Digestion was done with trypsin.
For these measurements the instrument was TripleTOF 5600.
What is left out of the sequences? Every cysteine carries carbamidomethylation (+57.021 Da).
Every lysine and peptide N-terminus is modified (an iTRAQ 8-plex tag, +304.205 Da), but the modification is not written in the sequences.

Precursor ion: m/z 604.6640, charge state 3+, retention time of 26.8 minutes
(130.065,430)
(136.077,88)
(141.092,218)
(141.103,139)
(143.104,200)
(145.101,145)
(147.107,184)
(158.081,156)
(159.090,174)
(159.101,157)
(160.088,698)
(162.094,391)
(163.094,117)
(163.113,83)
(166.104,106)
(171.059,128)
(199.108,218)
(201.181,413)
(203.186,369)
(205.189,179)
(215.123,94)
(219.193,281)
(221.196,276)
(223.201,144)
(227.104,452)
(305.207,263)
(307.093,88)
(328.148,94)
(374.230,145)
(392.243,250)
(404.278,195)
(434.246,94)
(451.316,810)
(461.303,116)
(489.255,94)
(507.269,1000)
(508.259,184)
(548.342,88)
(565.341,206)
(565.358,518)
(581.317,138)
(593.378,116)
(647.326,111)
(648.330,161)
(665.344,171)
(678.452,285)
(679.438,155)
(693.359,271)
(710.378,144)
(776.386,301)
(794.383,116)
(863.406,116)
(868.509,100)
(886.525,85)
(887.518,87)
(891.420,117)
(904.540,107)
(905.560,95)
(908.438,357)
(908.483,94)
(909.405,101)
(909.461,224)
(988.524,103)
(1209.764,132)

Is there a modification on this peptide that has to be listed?
The answer is no.

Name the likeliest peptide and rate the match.
SDWTNPEINK - 0.99

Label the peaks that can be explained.
* 451.316 = y(1)
* 565.358 = y(2)
* 904.540 = y(5)
* 392.243 = b(1)
* 507.269 = b(2)
* 908.438 = b(5)
* 886.525 = y(5)-H2O
* 887.518 = y(5)-NH3
* 489.255 = b(2)-H2O
* 776.386 = b(4)-H2O
* 891.420 = b(5)-NH3
* 159.090 = immonium W

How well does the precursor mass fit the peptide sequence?
The computed m/z is 604.6631; the error is therefore +1.5 ppm.